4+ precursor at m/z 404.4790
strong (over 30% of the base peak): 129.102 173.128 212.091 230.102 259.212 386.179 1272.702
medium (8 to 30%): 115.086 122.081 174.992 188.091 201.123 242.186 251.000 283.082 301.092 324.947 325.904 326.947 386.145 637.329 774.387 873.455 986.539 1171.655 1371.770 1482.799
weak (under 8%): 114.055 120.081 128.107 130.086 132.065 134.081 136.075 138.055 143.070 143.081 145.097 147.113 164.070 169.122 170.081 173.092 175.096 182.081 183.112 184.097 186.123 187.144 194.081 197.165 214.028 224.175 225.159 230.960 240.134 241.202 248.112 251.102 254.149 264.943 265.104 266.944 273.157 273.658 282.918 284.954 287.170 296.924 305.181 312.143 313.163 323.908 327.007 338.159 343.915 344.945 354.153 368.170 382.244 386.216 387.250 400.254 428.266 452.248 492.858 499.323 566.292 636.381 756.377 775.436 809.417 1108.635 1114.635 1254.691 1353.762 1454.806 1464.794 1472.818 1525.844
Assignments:
- y1-H2O, 129.102
- y12, 1272.702
- y7, 774.387
- a2, 115.086
- y13, 1371.770
- y9, 986.539
- y11, 1171.655
- y8, 873.455
- y6, 637.329
- y15-H2O, 1525.844
- b2, 143.081
- internal-TGKL, 400.254
- Imm-F, 120.081
- y10, 1114.635
- y5, 566.292
- y3-H2O, 287.170
- y12-H2O, 1254.691
- y14-H2O, 1454.806
- y1, 147.113
- y4, 452.248
- y1-NH3, 130.086
- y3, 305.181
- y14, 1472.818
- y7-H2O, 756.377
- y13-H2O, 1353.762
Assignment: AATVTGKLVHANFGTK, near certain
Intensity explained: 27%; Protein's organism: Homo sapiens; Stretches of unproven order: G14-T15

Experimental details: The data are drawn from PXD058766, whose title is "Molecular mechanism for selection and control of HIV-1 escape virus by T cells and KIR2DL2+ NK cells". Species listed for the study: Homo sapiens and Human immunodeficiency virus 1. Recorded for this sample: strain: CD4.221-C*12:02; material: B lymphoblastoid cells; treatment: HIV-1 NL4-3 infection; genotype: virus wild type; time: 3 days post infection; extract: HLA class I peptides (W6/32 immunoprecipitation); fraction: even fraction pool. Keep in mind that nobody digested this sample with a protease before measuring it. Mass spectrometer: Q Exactive HF.